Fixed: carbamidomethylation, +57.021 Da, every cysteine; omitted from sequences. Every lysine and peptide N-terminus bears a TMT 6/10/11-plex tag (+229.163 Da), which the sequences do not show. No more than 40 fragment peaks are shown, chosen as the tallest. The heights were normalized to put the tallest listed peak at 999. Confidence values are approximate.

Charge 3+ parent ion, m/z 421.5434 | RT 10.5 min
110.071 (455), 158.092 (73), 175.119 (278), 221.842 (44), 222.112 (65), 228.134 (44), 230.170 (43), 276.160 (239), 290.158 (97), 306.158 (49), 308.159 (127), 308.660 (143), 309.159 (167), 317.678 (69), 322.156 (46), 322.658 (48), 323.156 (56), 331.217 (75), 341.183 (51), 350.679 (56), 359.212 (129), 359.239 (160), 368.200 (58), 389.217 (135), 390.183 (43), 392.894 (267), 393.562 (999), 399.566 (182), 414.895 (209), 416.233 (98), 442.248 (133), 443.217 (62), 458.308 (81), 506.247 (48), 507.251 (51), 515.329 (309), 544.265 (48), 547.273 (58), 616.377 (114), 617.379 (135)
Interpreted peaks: 175.12 (y1) | 306.16 (y2) | 443.22 (y3) | 222.11 (y3++) | 544.27 (y4) | 359.21 (b1) | 416.23 (b2) | 547.27 (b3) | 158.09 (y1-NH3) | 331.22 (a1) | 110.07 (Imm-H) | 230.17 (cleaved tag)
Candidate: EGMTATHMR
Probability correct: 0.99
PTMs: only the fixed ones; Mass error: -2.1 ppm; Matched intensity: 26%; Bond coverage: 7 of 8; Source protein: Flagellar motor protein MotB (DQK91_13275, A0A6P1ZF66); Location: 35-43; Species: Oceanidesulfovibrio marinus; Neutral mass: 1261.608 Da
Probably mixed in: EM[Oxidation]HTGVAIR (3+), giving 359.24 (y3) | 458.31 (y4) | 506.25 (b2) | 515.33 (y5) | 616.38 (y6)

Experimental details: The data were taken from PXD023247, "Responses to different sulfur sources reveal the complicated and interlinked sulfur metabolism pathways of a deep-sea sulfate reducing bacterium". The sample analysed here came from Oceanidesulfovibrio marinus. Proteolysis was carried out with trypsin. Note that the data were acquired on Q Exactive Plus with HCD fragmentation.